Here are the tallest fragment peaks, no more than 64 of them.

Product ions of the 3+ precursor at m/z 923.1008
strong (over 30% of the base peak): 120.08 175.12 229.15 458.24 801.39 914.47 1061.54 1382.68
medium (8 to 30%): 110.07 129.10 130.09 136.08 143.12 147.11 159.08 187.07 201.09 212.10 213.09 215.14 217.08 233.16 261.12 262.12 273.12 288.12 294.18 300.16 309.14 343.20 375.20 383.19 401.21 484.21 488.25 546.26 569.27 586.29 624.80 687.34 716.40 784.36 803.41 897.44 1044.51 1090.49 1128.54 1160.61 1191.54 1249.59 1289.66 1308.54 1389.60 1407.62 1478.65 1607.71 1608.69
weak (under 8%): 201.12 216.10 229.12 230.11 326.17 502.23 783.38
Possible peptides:
  DAITYLM[Oxidation]HETSEAEVFLNTQGPER | near certain, 99%
Theoretical neutral mass: 2766.2807 Da
Intensity explained: 67%
Bond coverage: 14 of 23
Organism: Spodoptera frugiperda
Order not shown by the fragments: D1-A2, T4-E9, S11-E12, G21-E23
Interpreted peaks:
m/z 110.07: imm(H)
m/z 120.08: imm(F)
m/z 136.08: imm(Y)
m/z 159.08: a2
m/z 175.12: y1
m/z 187.07: b2
m/z 201.09: internal EA
m/z 212.10: internal TQ-H2O
m/z 215.14: internal IT
m/z 216.10: internal NT
m/z 217.08: internal SE
m/z 230.11: internal TQ
m/z 261.12: internal LM[Oxidation]
m/z 288.12: internal SEA
m/z 300.16: b3
m/z 375.20: internal FLN
m/z 383.19: b4-H2O
m/z 458.24: y4
m/z 546.26: b5-H2O
m/z 569.27: y5-NH3
m/z 586.29: y5
m/z 687.34: y6
m/z 783.38: y7-H2O
m/z 784.36: y7-NH3
m/z 801.39: y7
m/z 897.44: y8-NH3
m/z 914.47: y8
m/z 1044.51: y9-NH3
m/z 1061.54: y9
m/z 1090.49: b9
m/z 1160.61: y10
m/z 1191.54: b10
m/z 1289.66: y11
m/z 1389.60: b12-H2O
m/z 1407.62: b12
m/z 1478.65: b13
m/z 1607.71: b14

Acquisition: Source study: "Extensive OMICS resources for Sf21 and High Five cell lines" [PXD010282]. Species in the dataset: Spodoptera frugiperda and Trichoplusia ni. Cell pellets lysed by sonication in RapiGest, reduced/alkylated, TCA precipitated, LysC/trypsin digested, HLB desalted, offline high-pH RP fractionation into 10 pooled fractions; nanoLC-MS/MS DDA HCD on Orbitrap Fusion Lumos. Digestion of the proteins employed trypsin. Fragments with a clear isotope pattern were recalculated as singly charged ions.